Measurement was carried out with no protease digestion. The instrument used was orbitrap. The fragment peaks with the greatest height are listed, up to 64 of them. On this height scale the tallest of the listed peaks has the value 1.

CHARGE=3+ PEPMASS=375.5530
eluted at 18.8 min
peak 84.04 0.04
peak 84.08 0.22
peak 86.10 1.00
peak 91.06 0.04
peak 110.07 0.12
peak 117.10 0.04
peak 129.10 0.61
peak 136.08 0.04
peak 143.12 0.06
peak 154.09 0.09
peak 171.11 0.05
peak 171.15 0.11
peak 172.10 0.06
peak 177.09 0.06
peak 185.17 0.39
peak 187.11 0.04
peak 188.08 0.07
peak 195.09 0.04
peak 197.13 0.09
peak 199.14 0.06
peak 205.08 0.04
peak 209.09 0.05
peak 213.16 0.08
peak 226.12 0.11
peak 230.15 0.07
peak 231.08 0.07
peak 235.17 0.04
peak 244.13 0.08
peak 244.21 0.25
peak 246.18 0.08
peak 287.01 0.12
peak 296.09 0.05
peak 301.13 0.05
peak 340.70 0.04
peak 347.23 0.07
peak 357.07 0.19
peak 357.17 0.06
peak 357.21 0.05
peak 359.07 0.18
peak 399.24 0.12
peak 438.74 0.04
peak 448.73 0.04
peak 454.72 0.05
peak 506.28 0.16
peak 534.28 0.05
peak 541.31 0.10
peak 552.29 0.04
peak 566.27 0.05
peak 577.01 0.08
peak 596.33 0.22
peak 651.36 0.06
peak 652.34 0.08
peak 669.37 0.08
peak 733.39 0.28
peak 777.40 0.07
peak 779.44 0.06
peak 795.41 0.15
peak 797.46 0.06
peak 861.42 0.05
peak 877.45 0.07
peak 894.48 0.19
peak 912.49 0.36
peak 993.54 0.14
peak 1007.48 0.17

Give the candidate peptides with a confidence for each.
IVDKQGHTKV
Assignment confidence: 0.99

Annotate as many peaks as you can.
84.04: imm. Q-NH3 | 84.08: imm. K-NH3 | 86.10: imm. L/I | 110.07: imm. H | 185.17: a2 | 195.09: GH internal | 213.16: b2 | 230.15: TK internal | 244.13: DK internal | 246.18: y2 | 347.23: y3 | 399.24: y7++ | 506.28: y9++ | 541.31: y5 | 651.36: y6-H2O | 652.34: y6-NH3 | 669.37: y6 | 797.46: y7 | 894.48: y8-H2O | 912.49: y8 | 993.54: y9-H2O

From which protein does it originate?
Hyccin (HYCC1, Q9BYI3), residues 113 to 122.

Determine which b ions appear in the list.
b2.

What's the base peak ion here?
Ion imm. L/I is the peak at m/z 86.10: the immonium ion of leucine or isoleucine.